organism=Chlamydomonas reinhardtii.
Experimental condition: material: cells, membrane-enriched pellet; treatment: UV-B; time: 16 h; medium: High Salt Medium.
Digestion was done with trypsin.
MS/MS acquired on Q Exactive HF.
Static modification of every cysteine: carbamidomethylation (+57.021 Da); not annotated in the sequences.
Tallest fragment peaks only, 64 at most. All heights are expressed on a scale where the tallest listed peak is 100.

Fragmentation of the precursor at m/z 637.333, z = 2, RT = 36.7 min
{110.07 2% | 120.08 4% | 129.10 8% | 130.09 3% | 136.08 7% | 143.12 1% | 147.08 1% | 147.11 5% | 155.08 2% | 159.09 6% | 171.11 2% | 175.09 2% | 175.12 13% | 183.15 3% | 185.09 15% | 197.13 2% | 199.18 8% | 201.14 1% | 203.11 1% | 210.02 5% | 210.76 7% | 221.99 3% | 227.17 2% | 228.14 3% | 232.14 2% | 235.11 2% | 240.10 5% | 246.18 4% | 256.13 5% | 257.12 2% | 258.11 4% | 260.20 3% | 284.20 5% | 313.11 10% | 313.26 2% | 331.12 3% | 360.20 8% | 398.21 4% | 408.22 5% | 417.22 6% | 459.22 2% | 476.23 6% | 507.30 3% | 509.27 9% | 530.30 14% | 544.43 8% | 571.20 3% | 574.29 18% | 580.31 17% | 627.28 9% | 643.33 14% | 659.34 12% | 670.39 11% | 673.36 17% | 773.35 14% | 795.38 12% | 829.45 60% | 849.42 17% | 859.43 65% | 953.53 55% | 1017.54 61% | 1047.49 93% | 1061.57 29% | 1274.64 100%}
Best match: LLGMGEVVDANR
Match probability: 0.99
Could also be: nothing close
PTMs: none
Chemical formula: C53H92N16O18S
Matched intensity: 28%
Bond coverage: 7 of 11
Protein match: Transmembrane 9 superfamily member (CHLRE_01g024350v5, A8HQ21)
Residues: 82-93
Taxon: Chlamydomonas reinhardtii
Assignments: 175.12 = y1; 199.18 = a2; 227.17 = b2; 284.20 = b3; 360.20 = y3; 574.29 = y5; 673.36 = y6; 859.43 = y8; 1047.49 = y10